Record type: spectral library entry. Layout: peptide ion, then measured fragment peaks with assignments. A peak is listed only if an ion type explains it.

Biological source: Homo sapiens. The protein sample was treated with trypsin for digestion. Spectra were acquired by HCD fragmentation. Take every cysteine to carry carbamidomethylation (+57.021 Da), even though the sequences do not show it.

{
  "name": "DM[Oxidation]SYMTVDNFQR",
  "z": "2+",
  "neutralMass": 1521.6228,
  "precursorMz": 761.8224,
  "mz": [101.072,104.054,120.082,136.077,173.129,175.120,199.073,201.125,223.109,251.103,263.071,286.104,303.179,332.093,350.104,450.247,485.172,495.158,513.168,564.293,679.321,778.389,879.437,992.469,1010.479,1173.544,1242.566,1260.575],
  "intensity": [14,9,31,35,14,37,20,14,9,8,82,13,10,51,38,8,11,27,10,43,48,40,100,8,100,39,10,64],
  "ann": ["immonium Q","immonium M","immonium F","immonium Y","int TV-CO","y1","b2-CH4SO","int TV","int SY-CO","int SY","b2","b3-CH4SO","y2","b3-H2O","b3","y3","a4","b4-H2O","b4","y4","y5","y6","y7","y8-H2O","y8","y9","y10-H2O","y10"]
}
Probability correct: 99%